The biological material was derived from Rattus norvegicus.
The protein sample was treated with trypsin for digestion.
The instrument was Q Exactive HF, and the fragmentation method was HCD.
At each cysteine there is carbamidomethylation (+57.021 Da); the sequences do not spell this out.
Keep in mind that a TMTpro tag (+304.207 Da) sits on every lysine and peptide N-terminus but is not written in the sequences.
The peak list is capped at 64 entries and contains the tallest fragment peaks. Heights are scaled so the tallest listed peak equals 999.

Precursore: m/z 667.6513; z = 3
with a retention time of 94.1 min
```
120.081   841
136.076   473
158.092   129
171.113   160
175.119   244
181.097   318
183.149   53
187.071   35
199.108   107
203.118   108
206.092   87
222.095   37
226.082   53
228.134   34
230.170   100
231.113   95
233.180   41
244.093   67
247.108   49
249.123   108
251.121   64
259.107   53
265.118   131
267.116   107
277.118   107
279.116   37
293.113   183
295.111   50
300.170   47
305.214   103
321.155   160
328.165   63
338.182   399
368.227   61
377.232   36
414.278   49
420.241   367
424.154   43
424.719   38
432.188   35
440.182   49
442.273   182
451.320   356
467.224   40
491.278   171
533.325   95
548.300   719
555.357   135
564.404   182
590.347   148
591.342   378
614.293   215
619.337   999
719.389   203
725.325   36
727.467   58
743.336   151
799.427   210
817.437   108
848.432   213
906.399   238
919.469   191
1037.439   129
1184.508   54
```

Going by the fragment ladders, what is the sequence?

Converting the precursor at m/z 667.6513 (3+) to neutral mass gives 1999.932 Da.

y series read C-terminus first; origin at water plus a proton (19.018):
y1 175.119: +156.101 = R
y2 338.182: +163.063 = Y
y3 467.224: +129.042 = E
y4 614.293: +147.069 = F
y5 743.336: +129.043 = E
y6 906.399: +163.063 = Y
y7 1037.439: +131.040 = M
y8 1184.508: +147.069 = F
From the final y ion to the whole peptide (MH+): 816.43 = an unassigned stretch

The b-ion series, read from the N-terminus, with a start of 1.007 (one proton):
b1 420.241: +419.234 = D with the terminal +304.21
b2 491.278: +71.037 = A
b3 548.300: +57.022 = G
b4 619.337: +71.037 = A
b6 817.437: +198.100 = possibly P + T

From these steps alone: DAGA(198.100 Da)FMYEFEYR.

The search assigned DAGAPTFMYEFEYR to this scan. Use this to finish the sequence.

PT accounts for the 198.100 gap (calc. 198.100).
Peptide mass: 1999.931 Da (calculated).

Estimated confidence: 99%
Explained peaks: 120.081 -> Imm-F; 136.076 -> Imm-Y; 158.092 -> y1-NH3; 171.113 -> internal PT-CO; 175.119 -> y1; 181.097 -> internal PT-H2O; 199.108 -> internal PT; 231.113 -> internal TF-H2O; 249.123 -> internal TF; 251.121 -> internal FM-CO; 259.107 -> internal EF-H2O; 265.118 -> internal YE-CO; 267.116 -> internal MY-CO; 277.118 -> internal EF; 279.116 -> internal FM; 293.113 -> internal YE; 295.111 -> internal MY; 305.214 -> whole tag; 321.155 -> y2-NH3; 338.182 -> y2; 420.241 -> b1; 424.154 -> internal MYE; 440.182 -> internal YEF; 467.224 -> y3; 491.278 -> b2; 548.300 -> b3; 591.342 -> a4; 614.293 -> y4; 619.337 -> b4; 725.325 -> y5-H2O; 743.336 -> y5; 799.427 -> b6-H2O; 817.437 -> b6; 906.399 -> y6; 1037.439 -> y7; 1184.508 -> y8